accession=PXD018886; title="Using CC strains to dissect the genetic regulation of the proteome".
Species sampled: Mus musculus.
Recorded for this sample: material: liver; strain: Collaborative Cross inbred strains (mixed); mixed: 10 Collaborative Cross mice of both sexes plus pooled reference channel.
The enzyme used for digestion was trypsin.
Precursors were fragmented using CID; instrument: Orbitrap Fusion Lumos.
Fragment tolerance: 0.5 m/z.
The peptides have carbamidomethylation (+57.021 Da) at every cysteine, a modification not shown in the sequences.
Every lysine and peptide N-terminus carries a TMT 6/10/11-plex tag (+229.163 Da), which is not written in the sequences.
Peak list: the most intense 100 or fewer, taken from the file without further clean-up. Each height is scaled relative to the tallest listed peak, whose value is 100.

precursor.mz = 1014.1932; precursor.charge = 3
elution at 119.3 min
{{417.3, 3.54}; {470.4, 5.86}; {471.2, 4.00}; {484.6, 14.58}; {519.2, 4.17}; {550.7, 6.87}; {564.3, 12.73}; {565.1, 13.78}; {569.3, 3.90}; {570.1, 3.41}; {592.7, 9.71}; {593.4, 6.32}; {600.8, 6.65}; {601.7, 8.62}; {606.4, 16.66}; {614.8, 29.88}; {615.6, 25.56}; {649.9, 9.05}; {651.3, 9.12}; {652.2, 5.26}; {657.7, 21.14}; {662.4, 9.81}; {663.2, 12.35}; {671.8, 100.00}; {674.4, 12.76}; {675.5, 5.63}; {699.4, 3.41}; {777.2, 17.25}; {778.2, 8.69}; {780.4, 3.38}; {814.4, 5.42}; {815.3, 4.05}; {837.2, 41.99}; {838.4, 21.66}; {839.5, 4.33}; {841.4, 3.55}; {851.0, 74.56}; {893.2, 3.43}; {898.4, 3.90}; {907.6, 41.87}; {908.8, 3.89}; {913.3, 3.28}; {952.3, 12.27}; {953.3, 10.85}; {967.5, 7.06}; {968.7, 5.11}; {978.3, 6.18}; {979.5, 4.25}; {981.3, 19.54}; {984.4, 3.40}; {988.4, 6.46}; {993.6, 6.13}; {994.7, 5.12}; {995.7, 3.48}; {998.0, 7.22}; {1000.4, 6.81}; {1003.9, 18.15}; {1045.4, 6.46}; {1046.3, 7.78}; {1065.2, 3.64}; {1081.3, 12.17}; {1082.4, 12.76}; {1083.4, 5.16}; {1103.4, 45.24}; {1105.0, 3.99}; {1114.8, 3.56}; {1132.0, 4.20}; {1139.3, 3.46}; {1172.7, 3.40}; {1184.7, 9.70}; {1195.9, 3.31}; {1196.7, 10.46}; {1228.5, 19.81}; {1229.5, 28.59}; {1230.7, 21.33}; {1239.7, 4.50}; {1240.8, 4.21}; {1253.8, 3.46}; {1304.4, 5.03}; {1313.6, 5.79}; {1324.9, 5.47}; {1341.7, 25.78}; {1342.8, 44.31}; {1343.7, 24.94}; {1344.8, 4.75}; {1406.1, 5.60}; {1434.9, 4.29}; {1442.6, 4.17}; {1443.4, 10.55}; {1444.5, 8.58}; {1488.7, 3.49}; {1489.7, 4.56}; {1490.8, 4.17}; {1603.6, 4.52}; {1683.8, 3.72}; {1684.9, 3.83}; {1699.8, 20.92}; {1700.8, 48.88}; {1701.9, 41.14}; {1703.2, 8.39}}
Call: SKPPVCTLPNFLFEDGESFGQGR
How sure: very high
Chemical formula: C131[13C]8H212N32[15N]2O40S
Precursor error: +1.6 ppm
Intensity explained: 28%
Backbone bonds with an ion: 10 of 22
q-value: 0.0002
Peak identities: 417.3 is y_4, 484.6 is b_5++, 564.3 is y_5 or b_6++, 614.8 is y_11++ or b_7++, 651.3 is y_6, 662.4 is y_12-H2O++ or b_8-H2O++, 671.8 is y_12++ or b_8++, 674.4 is b_2, 675.5 is b_2 isotope, 777.2 is b_10++, 780.4 is y_7, 837.2 is y_8, 952.3 is y_9, 967.5 is b_5, 968.7 is b_5 isotope, 1081.3 is y_10, 1228.5 is y_11, 1488.7 is y_13, 1699.8 is b_11 or y_15